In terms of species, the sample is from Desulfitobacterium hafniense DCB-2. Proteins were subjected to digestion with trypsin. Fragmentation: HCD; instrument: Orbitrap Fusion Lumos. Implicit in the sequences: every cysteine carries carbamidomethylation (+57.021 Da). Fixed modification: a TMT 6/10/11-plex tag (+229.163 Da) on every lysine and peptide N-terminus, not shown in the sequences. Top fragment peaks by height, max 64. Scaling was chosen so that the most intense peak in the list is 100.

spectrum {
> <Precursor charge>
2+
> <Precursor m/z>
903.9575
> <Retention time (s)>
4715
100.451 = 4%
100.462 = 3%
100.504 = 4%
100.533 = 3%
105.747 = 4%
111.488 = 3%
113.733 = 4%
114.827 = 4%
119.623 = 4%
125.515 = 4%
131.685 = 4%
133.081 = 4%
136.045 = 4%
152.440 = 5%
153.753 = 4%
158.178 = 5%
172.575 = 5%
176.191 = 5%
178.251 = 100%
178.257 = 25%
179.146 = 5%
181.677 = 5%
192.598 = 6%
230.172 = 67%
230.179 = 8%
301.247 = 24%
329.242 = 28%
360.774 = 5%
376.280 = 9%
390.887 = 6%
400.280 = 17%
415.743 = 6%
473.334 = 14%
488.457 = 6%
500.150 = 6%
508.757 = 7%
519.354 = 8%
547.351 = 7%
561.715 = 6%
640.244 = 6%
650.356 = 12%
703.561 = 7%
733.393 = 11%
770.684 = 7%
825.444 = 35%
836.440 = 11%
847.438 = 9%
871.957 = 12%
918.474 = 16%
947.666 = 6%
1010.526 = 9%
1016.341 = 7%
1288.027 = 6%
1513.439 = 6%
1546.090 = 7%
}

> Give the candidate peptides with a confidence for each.
VAFYDANM(ox)NCK [0.99]

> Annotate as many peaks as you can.
230.172 = tag ion, 825.444 = b(5), 329.242 = b(1), 301.247 = a(1), 400.280 = b(2), 918.474 = y(6)-64, 871.957 = parent-64(2+), 650.356 = y(3), 733.393 = y(4)-64, 847.438 = y(5)-64, 376.280 = y(1), 1010.526 = b(7), 519.354 = a(3), 547.351 = b(3)

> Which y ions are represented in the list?
y1 and y3.

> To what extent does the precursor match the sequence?
The m/z should be 903.9496 in theory, so the error is +8.8 ppm.

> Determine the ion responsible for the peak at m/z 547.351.
The signal at m/z 547.351 corresponds to b(3), namely the first 3 residues (VAF), charge 1+.